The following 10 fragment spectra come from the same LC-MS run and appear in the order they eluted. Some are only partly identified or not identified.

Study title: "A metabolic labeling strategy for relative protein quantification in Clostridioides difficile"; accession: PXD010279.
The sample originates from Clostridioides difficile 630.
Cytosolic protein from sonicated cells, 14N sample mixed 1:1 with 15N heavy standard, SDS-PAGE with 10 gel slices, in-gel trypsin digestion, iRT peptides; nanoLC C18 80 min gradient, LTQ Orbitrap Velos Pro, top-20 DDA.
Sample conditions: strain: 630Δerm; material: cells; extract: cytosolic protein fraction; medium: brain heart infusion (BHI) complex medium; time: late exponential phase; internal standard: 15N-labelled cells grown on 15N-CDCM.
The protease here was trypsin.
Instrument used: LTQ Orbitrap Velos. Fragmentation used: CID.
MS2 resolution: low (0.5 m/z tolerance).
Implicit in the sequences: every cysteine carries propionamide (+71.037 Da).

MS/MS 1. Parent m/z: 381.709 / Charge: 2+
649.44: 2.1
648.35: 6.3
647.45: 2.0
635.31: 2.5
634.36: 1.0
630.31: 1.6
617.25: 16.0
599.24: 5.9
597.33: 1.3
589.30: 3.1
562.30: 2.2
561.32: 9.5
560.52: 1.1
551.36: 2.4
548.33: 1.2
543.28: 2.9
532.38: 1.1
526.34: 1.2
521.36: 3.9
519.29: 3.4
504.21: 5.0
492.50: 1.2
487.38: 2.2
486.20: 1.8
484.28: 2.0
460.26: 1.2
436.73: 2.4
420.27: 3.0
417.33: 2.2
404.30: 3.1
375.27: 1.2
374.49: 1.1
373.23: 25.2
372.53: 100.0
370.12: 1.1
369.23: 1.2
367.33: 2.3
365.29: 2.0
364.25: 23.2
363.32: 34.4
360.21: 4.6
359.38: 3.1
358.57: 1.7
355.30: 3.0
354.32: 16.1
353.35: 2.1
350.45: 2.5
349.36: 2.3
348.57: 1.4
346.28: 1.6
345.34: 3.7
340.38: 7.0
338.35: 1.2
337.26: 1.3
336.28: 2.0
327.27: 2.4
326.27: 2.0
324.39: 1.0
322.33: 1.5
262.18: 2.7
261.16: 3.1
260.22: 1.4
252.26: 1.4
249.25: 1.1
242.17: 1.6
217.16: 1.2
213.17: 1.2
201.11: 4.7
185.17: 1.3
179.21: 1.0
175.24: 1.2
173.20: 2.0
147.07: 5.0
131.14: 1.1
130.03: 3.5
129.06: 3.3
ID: QLTGTSR (probable, 90%)
Elemental formula: C30H55N11O12 | Measured neutral mass: 761.403 Da
Peak annotations:
372.53  parent-H2O^2
363.32  y3
617.25  y6-NH3
521.36  y5
345.34  y3-H2O
420.27  y4
326.27  b3-NH3
484.28  b5-NH3

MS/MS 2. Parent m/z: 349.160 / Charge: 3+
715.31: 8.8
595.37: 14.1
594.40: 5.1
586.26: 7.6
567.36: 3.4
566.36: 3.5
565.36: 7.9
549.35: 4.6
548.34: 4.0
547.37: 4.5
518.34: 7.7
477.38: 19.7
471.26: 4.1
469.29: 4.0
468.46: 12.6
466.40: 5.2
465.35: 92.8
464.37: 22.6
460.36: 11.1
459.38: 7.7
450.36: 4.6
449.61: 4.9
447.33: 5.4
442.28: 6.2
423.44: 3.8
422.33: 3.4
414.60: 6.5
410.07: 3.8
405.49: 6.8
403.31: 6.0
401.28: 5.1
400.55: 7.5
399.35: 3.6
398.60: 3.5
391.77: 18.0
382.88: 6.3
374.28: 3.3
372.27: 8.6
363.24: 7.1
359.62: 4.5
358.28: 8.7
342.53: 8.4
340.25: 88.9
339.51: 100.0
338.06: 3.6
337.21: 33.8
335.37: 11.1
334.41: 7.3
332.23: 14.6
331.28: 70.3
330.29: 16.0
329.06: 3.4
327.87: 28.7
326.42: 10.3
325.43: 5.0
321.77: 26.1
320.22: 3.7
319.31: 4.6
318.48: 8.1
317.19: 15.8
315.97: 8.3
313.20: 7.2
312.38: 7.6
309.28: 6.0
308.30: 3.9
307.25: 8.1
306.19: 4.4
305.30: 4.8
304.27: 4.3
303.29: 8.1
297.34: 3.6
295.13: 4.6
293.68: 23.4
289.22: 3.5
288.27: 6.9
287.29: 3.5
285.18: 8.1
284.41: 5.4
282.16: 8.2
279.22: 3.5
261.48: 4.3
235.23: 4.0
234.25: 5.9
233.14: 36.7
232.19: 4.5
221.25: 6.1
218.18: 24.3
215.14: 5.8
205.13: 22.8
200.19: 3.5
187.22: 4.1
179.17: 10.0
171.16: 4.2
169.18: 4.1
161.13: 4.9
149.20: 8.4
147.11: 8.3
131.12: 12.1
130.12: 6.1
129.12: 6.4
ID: M[Oxidation]HEGDEIAK (probable, 90%)
Elemental formula: C42H68N12O17S | Measured neutral mass: 1044.458 Da
Peak annotations:
331.28  y3
218.18  y2
293.68  b5^2
460.36  y4
715.31  b6
358.28  b6^2
147.11  y1
285.18  b2
586.26  b5
471.26  b4

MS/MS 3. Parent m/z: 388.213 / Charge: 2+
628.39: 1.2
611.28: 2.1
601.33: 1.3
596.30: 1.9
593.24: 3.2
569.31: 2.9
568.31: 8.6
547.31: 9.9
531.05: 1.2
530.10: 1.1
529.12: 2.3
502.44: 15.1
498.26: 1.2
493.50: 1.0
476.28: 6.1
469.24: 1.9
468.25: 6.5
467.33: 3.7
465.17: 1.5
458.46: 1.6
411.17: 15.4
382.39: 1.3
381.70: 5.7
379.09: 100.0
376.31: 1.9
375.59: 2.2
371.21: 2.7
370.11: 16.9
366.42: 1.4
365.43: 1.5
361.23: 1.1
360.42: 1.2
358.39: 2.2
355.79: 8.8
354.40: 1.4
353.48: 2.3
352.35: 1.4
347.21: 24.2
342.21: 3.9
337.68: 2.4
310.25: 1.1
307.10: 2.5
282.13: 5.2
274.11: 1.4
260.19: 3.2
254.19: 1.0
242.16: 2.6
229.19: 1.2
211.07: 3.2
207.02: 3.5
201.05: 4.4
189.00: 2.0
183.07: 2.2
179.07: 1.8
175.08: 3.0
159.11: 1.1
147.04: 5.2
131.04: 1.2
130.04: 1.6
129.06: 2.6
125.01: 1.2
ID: EVAESIK (probable, 90%)
Elemental formula: C33H58N8O13 | Measured neutral mass: 774.411 Da
Peak annotations:
379.09  parent-H2O^2
347.21  y3
411.17  b4-H2O
547.31  y5
476.28  y4
282.13  b3-H2O
147.04  y1
201.05  a2
260.19  y2
211.07  b2-H2O
129.06  y1-H2O
242.16  y2-H2O
611.28  b6-H2O

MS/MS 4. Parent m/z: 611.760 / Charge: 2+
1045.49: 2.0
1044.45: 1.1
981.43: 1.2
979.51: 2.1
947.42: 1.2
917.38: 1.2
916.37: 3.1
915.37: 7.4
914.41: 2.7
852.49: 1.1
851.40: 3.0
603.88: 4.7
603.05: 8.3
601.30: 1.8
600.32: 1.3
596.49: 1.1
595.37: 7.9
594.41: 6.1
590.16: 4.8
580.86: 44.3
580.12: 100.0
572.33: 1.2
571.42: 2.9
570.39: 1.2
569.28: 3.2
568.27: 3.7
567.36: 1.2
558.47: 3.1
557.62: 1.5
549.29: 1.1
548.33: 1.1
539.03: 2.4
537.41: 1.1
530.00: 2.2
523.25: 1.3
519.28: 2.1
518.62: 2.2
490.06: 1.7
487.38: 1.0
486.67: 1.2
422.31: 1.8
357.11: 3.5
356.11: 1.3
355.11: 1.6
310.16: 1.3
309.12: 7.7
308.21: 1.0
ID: unknown
Measured neutral mass: 1221.505 Da

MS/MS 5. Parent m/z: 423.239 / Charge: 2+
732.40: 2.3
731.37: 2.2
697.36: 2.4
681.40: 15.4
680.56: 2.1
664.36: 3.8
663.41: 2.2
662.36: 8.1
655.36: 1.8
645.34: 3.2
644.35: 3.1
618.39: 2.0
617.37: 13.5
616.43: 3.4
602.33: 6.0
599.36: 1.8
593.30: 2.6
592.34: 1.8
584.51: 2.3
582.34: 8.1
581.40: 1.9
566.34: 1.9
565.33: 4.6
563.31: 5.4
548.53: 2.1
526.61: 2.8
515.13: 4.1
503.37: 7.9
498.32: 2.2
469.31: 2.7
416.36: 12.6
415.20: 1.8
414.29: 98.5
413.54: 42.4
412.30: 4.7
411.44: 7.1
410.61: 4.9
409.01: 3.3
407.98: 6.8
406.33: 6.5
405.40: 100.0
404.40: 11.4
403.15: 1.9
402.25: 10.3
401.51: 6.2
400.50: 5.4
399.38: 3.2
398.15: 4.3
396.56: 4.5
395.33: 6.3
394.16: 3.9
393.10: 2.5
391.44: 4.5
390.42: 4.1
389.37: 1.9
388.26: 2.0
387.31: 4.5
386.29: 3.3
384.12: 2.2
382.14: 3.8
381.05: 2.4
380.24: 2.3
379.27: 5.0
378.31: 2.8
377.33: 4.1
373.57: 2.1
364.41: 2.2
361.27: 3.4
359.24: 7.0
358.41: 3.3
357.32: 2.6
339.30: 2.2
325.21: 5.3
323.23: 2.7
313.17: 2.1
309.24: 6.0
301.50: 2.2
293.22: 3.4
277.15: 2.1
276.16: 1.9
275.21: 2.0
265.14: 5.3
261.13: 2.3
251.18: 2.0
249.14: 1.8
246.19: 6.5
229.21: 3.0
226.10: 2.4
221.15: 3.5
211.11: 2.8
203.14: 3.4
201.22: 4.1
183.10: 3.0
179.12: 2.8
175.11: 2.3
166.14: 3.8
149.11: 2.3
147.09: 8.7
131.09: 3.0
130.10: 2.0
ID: EVNSGLVK (confident, 99%)
Elemental formula: C36H64N10O13 | Measured neutral mass: 844.463 Da
Peak annotations:
414.29  parent-H2O^2
681.40  b7-H2O
617.37  y6
416.36  y4
402.25  a4
147.09  y1
582.34  b6-H2O
503.37  y5
359.24  y3
246.19  y2
325.21  b3-H2O
211.11  b2-H2O
130.10  y1-NH3
618.39  y6 M+1

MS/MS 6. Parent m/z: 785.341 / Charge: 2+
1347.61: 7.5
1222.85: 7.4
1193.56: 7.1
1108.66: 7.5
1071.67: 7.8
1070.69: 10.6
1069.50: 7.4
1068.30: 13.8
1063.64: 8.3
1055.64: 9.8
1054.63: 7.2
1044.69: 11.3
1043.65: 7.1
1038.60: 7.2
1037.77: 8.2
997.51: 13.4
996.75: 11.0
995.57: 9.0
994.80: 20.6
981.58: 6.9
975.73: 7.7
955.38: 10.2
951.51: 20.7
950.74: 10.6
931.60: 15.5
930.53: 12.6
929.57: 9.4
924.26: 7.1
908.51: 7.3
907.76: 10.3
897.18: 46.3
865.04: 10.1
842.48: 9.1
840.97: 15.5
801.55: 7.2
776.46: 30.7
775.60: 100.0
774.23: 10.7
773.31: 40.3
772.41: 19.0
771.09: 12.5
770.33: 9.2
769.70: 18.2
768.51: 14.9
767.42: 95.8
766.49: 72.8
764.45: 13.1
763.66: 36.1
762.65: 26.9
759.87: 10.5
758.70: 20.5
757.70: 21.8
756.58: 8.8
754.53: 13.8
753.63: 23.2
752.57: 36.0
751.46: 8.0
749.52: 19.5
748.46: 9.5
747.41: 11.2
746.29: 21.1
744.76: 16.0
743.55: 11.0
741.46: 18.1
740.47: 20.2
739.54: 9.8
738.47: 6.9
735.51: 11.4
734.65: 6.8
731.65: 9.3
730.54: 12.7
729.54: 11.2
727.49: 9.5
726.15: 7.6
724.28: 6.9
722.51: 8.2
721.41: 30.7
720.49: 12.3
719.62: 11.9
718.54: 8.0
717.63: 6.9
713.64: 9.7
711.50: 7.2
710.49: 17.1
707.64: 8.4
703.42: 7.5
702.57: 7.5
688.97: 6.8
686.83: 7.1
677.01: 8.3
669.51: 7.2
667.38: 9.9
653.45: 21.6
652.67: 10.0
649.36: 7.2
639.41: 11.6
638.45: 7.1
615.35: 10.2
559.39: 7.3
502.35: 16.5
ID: none found
Measured neutral mass: 1568.667 Da

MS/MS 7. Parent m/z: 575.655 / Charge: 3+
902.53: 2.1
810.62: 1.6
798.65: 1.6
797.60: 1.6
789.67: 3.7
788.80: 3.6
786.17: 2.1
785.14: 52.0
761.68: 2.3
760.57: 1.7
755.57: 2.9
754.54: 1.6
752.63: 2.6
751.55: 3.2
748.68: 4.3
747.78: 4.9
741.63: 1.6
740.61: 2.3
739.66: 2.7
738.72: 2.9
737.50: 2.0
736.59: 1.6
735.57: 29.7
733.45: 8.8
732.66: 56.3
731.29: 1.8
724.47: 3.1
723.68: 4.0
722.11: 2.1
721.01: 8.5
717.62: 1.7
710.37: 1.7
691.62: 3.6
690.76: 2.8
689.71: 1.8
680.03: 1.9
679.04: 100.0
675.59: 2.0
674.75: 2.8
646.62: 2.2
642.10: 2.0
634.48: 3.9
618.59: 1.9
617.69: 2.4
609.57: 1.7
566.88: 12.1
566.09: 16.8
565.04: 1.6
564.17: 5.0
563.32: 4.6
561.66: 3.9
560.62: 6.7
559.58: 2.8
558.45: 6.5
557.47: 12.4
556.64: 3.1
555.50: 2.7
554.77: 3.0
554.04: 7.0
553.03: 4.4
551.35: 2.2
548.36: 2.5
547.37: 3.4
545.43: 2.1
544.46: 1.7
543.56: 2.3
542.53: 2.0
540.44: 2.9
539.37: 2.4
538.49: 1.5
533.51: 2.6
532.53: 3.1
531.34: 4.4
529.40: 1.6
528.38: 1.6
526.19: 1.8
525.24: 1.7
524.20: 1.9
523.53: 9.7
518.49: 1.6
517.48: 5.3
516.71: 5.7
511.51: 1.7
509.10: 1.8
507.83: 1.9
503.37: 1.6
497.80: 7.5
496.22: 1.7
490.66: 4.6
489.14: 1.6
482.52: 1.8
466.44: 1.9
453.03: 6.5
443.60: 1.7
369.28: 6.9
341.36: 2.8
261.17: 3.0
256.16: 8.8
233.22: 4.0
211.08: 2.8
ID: GVVIPENREDAIATLK (probable, 95%)
Elemental formula: C75H129N21O25 | Measured neutral mass: 1723.943 Da
Peak annotations:
679.04  y12^2
785.14  y14^2
735.57  y13^2
566.09  y10^2
256.16  b3
369.28  b4
545.43  y5

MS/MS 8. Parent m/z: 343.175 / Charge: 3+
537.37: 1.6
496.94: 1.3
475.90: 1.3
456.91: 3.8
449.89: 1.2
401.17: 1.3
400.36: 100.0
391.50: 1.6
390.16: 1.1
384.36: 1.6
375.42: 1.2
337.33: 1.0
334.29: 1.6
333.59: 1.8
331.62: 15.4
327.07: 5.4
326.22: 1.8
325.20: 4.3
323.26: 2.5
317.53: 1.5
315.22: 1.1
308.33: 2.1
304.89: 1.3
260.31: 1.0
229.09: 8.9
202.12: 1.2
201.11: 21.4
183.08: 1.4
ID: DIDFFKDK (likely, 75%); else another sequence or form (unlikely, 25%)
Measured neutral mass: 1026.503 Da
Peak annotations:
400.36  y6^2
201.11  a2
229.09  b2
456.91  y7^2

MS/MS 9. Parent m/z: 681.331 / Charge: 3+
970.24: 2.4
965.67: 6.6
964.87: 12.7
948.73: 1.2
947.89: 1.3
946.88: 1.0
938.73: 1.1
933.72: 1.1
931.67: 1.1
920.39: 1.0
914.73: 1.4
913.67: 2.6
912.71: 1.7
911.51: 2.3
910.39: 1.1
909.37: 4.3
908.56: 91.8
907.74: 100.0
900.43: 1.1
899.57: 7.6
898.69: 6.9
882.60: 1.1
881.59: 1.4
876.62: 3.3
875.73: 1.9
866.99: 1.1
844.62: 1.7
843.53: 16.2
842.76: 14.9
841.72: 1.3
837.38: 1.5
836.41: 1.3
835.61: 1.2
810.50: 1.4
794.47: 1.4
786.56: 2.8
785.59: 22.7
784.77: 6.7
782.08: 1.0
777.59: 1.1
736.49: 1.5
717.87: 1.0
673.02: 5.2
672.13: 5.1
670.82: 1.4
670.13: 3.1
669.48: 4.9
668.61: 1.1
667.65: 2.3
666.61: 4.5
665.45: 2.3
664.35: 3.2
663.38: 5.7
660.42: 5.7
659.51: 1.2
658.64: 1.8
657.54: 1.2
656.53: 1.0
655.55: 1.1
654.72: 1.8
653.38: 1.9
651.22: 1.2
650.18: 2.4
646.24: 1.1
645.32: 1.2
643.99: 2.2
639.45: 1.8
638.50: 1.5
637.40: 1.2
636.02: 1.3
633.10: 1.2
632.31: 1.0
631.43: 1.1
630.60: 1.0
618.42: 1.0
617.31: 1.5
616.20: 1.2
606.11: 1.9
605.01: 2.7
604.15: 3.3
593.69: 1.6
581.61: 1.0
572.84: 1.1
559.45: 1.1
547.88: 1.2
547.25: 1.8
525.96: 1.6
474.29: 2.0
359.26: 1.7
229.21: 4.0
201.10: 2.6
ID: no peptide assigned
Measured neutral mass: 2040.971 Da

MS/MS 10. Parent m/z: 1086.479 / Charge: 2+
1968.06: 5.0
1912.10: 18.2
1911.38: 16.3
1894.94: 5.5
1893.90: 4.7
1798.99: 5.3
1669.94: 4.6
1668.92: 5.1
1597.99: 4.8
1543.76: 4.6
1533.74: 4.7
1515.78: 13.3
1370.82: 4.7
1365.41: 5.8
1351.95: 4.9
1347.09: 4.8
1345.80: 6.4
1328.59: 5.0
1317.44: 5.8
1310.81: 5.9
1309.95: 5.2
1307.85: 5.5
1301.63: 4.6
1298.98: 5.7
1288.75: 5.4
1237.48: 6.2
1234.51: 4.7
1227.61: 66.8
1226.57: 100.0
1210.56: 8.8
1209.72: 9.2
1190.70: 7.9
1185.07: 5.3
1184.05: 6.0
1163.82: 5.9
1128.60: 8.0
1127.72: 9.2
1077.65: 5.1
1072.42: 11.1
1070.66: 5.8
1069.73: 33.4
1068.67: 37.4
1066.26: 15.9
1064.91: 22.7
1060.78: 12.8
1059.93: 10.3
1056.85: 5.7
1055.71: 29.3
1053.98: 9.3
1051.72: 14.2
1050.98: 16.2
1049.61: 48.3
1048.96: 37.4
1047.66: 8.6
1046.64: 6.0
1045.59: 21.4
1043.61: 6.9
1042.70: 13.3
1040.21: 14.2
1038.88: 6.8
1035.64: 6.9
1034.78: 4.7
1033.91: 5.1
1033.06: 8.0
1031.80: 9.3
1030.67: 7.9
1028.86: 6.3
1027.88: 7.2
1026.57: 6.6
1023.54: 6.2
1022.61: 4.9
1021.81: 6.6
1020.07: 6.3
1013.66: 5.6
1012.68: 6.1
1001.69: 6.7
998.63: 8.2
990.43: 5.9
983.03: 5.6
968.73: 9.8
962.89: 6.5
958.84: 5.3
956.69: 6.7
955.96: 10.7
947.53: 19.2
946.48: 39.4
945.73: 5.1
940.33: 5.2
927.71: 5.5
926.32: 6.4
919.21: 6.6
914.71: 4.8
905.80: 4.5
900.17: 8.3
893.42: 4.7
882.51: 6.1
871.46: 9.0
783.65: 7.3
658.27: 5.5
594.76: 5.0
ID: IAYYM[Oxidation]PENEVPTDEELWG (probable, 85%); else another sequence or form (unlikely, 15%)
Elemental formula: C98H138N20O34S | Measured neutral mass: 2170.943 Da
Peak annotations:
1226.57  b10
1227.61  b10 M+1
946.48  y8
1045.59  y9
947.53  y8 M+1
1127.72  b9
1209.72  b10-NH3
1210.56  b10-NH3 M+1
998.63  b8
1128.60  b9 M+1
1046.64  y9 M+1
658.27  b5
1894.94  b16-NH3 M+1
1288.75  y11
1668.92  b14
1893.90  b16-NH3
1669.94  b14 M+1